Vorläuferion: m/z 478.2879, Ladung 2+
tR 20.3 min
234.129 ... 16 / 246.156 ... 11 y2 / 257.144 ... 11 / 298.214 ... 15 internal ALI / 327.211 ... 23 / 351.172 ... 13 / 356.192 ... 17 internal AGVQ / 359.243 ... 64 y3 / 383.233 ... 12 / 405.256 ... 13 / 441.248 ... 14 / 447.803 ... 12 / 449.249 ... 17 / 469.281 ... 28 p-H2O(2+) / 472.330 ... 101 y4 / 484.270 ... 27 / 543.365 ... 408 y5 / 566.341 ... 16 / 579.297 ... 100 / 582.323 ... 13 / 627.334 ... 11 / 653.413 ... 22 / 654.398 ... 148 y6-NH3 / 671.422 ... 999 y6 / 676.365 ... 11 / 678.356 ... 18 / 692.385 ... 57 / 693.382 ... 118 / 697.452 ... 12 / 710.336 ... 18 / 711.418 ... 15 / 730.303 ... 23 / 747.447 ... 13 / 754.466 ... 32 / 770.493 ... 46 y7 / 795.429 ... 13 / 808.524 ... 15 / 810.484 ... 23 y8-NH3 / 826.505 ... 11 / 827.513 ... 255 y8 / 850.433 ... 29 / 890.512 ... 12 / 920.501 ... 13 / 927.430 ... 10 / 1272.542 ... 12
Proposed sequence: GAGVQALIAR (0.99)
Elemental formula: C41H74N14O12
Calculated mass: 954.5611 Da
Share of listed intensity explained: 74%
Cleavages seen: 7 of 9
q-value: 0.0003
Precursor neutral mass: 954.561 Da
Order taken from the database: G1-A2, A9-R10

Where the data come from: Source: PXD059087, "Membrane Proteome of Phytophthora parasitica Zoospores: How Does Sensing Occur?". organism=Phytophthora nicotianae. Sample details: material: zoospore flagella membrane fraction; time: zoospore stage; medium: V8 liquid medium, then 2% water agar for 7 days, zoospores released in water; extract: membrane-enriched (Mem-PER), SDS-PAGE gel band in-gel tryptic digest. Protein cleavage by trypsin. MS instrument: timsTOF Pro.